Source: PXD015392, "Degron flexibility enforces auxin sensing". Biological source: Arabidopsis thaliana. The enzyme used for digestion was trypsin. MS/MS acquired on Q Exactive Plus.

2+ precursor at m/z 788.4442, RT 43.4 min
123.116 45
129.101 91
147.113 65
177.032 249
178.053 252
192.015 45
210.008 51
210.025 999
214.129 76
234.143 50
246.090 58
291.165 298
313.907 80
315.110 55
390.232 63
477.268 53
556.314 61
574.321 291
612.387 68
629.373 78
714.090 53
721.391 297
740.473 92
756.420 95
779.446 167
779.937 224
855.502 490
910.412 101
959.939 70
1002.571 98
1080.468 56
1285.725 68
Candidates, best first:
1. GRILTAKDFPSVGSK [70%]
2. GRLLTAKDFPSVGSK [25%]
Explained peaks (first sequence): 147.113 = y1, 234.143 = y2, 291.165 = y3, 390.232 = y4, 477.268 = y5, 574.321 = y6, 721.391 = y7, 214.129 = b2, 612.387 = b6, 740.473 = b7, 855.502 = b8, 1002.571 = b9, 1285.725 = b12, 129.101 = y1-H2O, 556.314 = y6-H2O, 779.446 = precursor-H2O++, 779.937 = precursor-NH3++